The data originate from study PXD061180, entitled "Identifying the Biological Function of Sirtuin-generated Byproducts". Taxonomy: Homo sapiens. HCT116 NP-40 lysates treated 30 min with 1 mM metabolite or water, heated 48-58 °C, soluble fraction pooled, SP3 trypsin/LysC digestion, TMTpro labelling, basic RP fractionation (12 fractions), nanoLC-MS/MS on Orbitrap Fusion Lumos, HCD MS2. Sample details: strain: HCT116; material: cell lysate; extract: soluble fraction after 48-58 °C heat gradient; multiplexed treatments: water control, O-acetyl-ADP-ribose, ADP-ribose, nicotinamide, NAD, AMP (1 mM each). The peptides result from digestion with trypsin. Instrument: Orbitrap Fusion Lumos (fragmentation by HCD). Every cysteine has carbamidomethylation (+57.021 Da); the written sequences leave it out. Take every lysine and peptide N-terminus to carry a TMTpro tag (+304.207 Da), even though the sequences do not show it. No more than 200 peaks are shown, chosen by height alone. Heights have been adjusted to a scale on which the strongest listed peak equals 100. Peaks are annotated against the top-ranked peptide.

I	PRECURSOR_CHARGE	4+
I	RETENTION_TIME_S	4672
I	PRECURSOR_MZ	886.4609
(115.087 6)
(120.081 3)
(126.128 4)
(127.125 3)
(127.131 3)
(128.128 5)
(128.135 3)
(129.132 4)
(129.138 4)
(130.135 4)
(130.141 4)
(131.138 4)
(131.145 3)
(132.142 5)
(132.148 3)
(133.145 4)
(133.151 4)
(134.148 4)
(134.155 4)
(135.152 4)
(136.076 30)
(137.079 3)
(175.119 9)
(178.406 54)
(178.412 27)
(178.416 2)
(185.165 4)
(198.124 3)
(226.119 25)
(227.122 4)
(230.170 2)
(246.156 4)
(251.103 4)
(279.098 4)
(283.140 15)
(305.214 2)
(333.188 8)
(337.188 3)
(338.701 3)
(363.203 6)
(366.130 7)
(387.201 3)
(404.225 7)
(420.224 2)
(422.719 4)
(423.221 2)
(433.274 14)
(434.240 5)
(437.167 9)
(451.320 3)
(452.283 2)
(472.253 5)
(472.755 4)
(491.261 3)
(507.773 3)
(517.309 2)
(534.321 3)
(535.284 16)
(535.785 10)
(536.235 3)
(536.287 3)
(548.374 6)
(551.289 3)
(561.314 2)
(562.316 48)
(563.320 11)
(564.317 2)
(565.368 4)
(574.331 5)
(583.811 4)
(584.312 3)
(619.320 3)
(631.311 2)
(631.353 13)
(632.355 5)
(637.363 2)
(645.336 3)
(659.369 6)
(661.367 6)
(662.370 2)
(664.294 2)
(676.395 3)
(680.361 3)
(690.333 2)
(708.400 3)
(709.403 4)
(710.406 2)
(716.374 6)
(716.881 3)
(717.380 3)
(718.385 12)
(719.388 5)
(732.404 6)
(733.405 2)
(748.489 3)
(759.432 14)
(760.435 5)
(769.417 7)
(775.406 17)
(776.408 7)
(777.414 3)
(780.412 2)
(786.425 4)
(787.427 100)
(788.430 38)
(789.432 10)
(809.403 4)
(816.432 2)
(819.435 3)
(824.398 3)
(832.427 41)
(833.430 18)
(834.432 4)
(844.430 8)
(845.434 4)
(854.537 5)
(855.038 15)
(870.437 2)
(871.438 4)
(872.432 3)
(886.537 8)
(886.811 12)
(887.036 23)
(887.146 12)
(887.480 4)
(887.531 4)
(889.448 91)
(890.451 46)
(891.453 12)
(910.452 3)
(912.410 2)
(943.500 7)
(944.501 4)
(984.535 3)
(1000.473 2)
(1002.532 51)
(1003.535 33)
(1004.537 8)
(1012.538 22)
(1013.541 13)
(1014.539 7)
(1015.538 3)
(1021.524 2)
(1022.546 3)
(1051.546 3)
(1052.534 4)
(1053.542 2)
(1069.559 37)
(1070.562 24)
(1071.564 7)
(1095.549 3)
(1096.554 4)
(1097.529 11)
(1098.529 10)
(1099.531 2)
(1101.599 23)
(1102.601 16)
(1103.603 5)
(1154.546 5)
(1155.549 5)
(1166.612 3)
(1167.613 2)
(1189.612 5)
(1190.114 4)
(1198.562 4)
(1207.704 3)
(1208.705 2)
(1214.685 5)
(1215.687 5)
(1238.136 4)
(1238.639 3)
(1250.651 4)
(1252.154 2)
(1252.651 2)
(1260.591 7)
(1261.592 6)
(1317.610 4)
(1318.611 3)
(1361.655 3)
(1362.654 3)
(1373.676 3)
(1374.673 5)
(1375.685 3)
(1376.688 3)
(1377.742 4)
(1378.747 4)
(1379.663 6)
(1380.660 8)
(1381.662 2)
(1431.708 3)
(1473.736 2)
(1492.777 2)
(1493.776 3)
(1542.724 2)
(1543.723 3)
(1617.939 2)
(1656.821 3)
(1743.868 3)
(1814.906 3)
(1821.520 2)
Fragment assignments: 175.119: y1 +R, 246.156: y2 +A, 333.188: y3 +S, 404.225: y4 +A, 517.309: y5 +L, 574.331: y6 +G, 631.353: y7 +G, 718.385: y8 +S, 775.406: y9 +G, 832.427: y10 +G, 889.448: y11 +G, 1002.532: y12 +I, 1101.599: y13 +V, 1214.685: y14 +L, 1377.742: y15 +Y, 1492.777: y16 +D, 433.274: b1 +Q, 562.316: b2 +E, 659.369: b3 +P, 787.427: b4 +Q, 1012.538: b6 +PQ, 1069.559: b7 +G, 1166.612: b8 +P, 387.201: y4-NH3, 871.438: y11-H2O, 769.417: b4-H2O, 1051.546: b7-H2O, 1052.534: b7-NH3, 534.321: a2, 759.432: a4, 198.124: internal PQ-CO, 226.119: internal PQ, 251.103: internal SY, 279.098: internal YD, 283.140: internal PQG, 337.188: internal PPAA, 363.203: internal PPPA, 366.130: internal SYD, 434.240: internal PPPAA, 437.167: internal ASYD, 491.261: internal PPPAAG, 136.076: immonium Y, 305.214: whole tag, 126.128: tag reporter, 127.125: tag reporter, 127.131: tag reporter, 128.128: tag reporter, 128.135: tag reporter, 129.132: tag reporter, 129.138: tag reporter, 130.135: tag reporter, 130.141: tag reporter, 131.138: tag reporter, 131.145: tag reporter, 132.142: tag reporter, 132.148: tag reporter, 133.145: tag reporter, 133.151: tag reporter, 134.148: tag reporter, 134.155: tag reporter, 135.152: tag reporter, 137.079: immonium Y iso1, 227.122: internal PQ iso1, 563.320: b2 iso1, 632.355: y7 iso1, 719.388: y8 iso1, 760.435: a4 iso1, 776.408: y9 iso1, 777.414: y9 iso2, 788.430: b4 iso1, 789.432: b4 iso2, 833.430: y10 iso1, 834.432: y10 iso2, 890.451: y11 iso1, 891.453: y11 iso2, 1003.535: y12 iso1, 1004.537: y12 iso2, 1013.541: b6 iso1, 1014.539: b6 iso2, 1015.538: b6 iso3, 1053.542: b7-NH3 iso1, 1070.562: b7 iso1, 1071.564: b7 iso2, 1102.601: y13 iso1, 1103.603: y13 iso2, 1167.613: b8 iso1, 1215.687: y14 iso1, 1378.747: y15 iso1, 1493.776: y16 iso1
Ranked matches:
  QEPQPQGPPPAAGAVASYDYLVIGGGSGGLASAR (prob. 99%)
Elemental formula: C150[13C]7H245N41[15N]2O50
Matched intensity: 66%
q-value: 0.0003
Species: Homo sapiens
Observed mass: 3541.814 Da